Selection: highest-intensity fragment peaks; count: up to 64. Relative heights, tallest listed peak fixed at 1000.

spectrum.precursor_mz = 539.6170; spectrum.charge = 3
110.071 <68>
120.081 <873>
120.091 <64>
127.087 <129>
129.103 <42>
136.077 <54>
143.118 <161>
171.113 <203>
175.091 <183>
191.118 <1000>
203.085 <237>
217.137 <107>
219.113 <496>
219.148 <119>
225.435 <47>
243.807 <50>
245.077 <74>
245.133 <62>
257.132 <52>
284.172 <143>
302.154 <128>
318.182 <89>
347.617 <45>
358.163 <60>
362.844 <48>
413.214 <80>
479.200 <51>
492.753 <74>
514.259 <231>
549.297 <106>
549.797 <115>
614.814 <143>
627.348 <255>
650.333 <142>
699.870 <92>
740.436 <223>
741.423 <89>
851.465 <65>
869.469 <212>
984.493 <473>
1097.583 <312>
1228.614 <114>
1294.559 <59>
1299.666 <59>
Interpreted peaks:
  284.172 y(2)
  413.214 y(3)
  514.259 y(4)
  627.348 y(5)
  740.436 y(6)
  869.469 y(7)
  984.493 y(8)
  492.753 y(8) 2+
  1097.583 y(9)
  549.297 y(9) 2+
  1228.614 y(10)
  614.814 y(10) 2+
  1299.666 y(11)
  650.333 y(11) 2+
  699.870 y(12) 2+
  219.113 b(2)
  318.182 b(3)
  129.103 y(1)-H2O
  851.465 y(7)-H2O
  191.118 a(2)
  143.118 int. VA-CO
  171.113 int. VA
  175.091 int. AM-CO
  203.085 int. AM
  217.137 int. ML-CO
  245.077 int. DE
  245.133 int. ML
  302.154 int. VAM
  358.163 int. LDE
  110.071 Imm-H
  120.081 Imm-F
  549.797 y(9) 2+ isotope
Sequence: AFVAMLDELLTEHK (near certain)
PTMs: none
Formula: C73H117N17O22S
Calculated monoisotopic mass: 1615.8280 Da
Explained intensity: 89%
Bonds covered: 11 of 13
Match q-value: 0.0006
Protein match: Cytochrome P450 2D4 (Cyp2d4, Q64680)
Protein positions: 249-262
Protein's organism: Rattus norvegicus
Precursor neutral mass: 1615.829 Da
Order taken from the database: A1-F2, H13-K14

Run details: This one is from Rattus norvegicus. Sample details: material: decellularized polycaprolactone fiber reinforced biotube. For digestion, trypsin was used. Data were collected with HCD fragmentation on Orbitrap Fusion.